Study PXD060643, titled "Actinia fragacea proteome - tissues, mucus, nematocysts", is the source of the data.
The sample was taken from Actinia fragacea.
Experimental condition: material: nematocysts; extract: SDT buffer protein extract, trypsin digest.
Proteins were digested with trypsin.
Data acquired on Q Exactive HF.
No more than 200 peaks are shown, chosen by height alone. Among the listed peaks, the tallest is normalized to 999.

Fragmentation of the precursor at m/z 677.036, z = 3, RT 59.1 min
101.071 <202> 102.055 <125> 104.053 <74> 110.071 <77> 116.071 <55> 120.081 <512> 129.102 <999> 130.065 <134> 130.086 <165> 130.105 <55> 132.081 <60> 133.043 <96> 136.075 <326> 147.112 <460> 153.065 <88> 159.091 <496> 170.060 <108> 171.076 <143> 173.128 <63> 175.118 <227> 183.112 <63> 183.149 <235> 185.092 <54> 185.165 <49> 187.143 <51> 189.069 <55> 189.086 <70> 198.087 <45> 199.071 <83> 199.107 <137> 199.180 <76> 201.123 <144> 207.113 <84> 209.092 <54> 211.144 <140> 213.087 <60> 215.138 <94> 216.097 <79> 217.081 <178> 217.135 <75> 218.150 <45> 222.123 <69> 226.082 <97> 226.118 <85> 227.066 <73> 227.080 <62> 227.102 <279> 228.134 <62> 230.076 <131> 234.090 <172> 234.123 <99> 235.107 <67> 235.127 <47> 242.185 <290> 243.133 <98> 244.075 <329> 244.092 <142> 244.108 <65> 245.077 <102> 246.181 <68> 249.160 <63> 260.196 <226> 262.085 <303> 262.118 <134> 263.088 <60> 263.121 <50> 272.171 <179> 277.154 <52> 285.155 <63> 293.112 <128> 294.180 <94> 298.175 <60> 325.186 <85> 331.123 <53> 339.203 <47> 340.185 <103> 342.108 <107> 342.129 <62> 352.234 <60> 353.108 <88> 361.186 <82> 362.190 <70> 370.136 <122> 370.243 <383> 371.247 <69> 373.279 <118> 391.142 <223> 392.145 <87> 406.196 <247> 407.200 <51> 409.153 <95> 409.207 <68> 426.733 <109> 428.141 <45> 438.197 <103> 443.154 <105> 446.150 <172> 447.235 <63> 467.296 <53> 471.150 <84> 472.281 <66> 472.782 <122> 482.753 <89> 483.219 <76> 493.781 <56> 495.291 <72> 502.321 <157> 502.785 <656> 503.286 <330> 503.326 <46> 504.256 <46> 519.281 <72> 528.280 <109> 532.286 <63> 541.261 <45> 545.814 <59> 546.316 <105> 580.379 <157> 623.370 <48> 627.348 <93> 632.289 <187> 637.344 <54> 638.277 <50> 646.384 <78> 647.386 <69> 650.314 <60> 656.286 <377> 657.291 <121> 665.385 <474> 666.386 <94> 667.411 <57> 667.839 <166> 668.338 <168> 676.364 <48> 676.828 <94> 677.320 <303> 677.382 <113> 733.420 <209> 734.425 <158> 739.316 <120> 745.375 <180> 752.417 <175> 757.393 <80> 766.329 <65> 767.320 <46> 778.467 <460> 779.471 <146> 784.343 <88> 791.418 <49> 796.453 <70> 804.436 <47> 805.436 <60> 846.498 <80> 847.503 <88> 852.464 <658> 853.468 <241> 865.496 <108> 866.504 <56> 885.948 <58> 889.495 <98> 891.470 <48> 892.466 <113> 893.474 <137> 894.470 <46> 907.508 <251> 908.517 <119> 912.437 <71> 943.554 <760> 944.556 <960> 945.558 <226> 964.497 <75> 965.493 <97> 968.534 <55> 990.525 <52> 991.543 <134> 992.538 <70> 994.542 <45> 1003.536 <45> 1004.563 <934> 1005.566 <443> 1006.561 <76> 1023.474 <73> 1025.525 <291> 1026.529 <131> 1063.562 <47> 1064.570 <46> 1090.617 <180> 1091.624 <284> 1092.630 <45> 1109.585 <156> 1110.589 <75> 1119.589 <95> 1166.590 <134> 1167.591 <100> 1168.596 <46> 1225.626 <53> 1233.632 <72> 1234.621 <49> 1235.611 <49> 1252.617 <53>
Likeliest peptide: LKQPLSENDPELYEILK
Assignment confidence: 99%
Modifications: none; Monoisotopic mass: 2028.0779 Da; Source protein: Serine hydroxymethyltransferase (LOC116294984, A0A6P8HQA2)
Explained peaks: [(129.102, "y1-H2O"), (1004.563, "y8"), (502.785, "y8^2"), (665.385, "y5"), (147.112, "y1"), (778.467, "y6"), (1005.566, "y8 M+1"), (370.243, "b3"), (656.286, "internal-PLSEND"), (503.286, "y8^2 M+1"), (136.075, "imm Y"), (1025.525, "b9"), (242.185, "b2"), (907.508, "y7"), (406.196, "internal-ELY"), (260.196, "y2"), (101.071, "imm Q"), (632.289, "internal-PELYE"), (745.375, "internal-PELYEI"), (446.150, "internal-SEND"), (130.086, "y1-NH3"), (502.321, "y4"), (580.379, "b5"), (779.471, "y6 M+1"), (893.474, "b8-NH3"), (1026.529, "b9 M+1"), (102.055, "imm E"), (657.291, "internal-PLSEND M+1"), (908.517, "y7 M+1"), (373.279, "y3"), (340.185, "internal-PEL"), (889.495, "y7-H2O"), (1119.589, "y9"), (666.386, "y5 M+1"), (1006.561, "y8 M+2"), (1233.632, "y10"), (519.281, "internal-LYEI"), (796.453, "b7"), (371.247, "b3 M+1"), (447.235, "b8-NH3^2"), (342.129, "internal-DPE"), (298.175, "internal-PLS"), (352.234, "b3-H2O"), (885.948, "y15-NH3^2"), (667.411, "b6"), (493.781, "y8-H2O^2"), (130.105, "y1-H2O M+1"), (467.296, "b4"), (331.123, "internal-SEN"), (187.143, "y3^2"), (407.200, "internal-ELY M+1"), (339.203, "internal-QPL"), (894.470, "b8-NH3 M+1"), (503.326, "y4 M+1"), (504.256, "b9-H2O^2"), (541.261, "internal-PLSEN")]